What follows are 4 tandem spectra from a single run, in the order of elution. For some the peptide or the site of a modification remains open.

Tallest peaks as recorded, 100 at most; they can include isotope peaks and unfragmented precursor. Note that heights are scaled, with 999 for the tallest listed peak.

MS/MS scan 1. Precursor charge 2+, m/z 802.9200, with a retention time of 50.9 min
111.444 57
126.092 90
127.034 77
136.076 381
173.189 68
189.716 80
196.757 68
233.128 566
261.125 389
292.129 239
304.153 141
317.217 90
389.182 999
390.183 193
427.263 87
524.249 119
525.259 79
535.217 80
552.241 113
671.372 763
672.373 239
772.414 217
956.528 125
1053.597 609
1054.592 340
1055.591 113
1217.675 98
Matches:
* PYQYPALTPEQK[+42.0106]K: probable, 95%
Modified residues: acetylation on K12
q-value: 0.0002
From protein: Fructose-bisphosphate aldolase A (ALDOA, P04075)
Assigned peaks:
  126.092 immonium K(ac)-NH3
  136.076 immonium Y
  233.128 a2
  261.125 b2
  292.129 int(YQ)
  317.217 y2
  389.182 b3
  390.183 b3 13C
  427.263 y3-H2O
  524.249 a4
  535.217 b4-NH3
  552.241 b4
  671.372 y5
  672.373 y5 13C
  772.414 y6
  956.528 y8
  1053.597 y9
  1054.592 y9 13C
  1055.591 y9 13C2

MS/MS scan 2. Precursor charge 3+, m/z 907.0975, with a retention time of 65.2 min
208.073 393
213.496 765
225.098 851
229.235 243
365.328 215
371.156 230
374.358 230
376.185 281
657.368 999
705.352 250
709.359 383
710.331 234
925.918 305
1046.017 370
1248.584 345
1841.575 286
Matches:
* SHFEQWGTLTDC[+57.0215]VVMRDPNTK[+42.0106]R: uncertain, 60%
* another sequence or form: uncertain, 40%
Assigned peaks:
  225.098 b2
  657.368 y5
  709.359 y11^2
  1046.017 y17^2

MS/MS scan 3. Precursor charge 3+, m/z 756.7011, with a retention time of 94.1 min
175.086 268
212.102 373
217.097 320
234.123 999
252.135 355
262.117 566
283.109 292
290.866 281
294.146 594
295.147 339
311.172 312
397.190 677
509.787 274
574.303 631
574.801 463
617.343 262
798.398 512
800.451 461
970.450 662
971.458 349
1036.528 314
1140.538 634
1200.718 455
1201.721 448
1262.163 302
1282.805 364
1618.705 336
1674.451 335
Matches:
* NFATSLYSMIK[+42.0106]GDTSGDYKK: uncertain, 60%
* another sequence or form: uncertain, 40%
Assigned peaks:
  234.123 a2
  262.117 b2
  798.398 y7
  970.450 y9
  971.458 y9 13C
  1140.538 y10

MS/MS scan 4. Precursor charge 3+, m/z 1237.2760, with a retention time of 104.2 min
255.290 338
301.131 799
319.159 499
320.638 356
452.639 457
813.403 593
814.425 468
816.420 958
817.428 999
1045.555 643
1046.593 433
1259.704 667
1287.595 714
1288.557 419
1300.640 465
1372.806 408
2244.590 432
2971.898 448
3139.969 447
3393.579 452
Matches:
* HYGIGWVSMANAGPDTNGSQFFITLTKPTWLDGK: uncertain, 60%
* another sequence or form: uncertain, 40%
Assigned peaks:
  301.131 b2
  319.159 y3
  813.403 b7
  816.420 y7
  817.428 y7 13C
  1045.555 y9
  1259.704 y11
  1287.595 b12
  1372.806 y12

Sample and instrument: Sample origin: Homo sapiens. Sample details: strain: SGBS; material: differentiating adipocytes (cells); treatment: adipogenic differentiation; extract: acetyl-lysine immunoaffinity enriched peptides. Proteins were digested with trypsin. The peptides were measured on Q Exactive HF.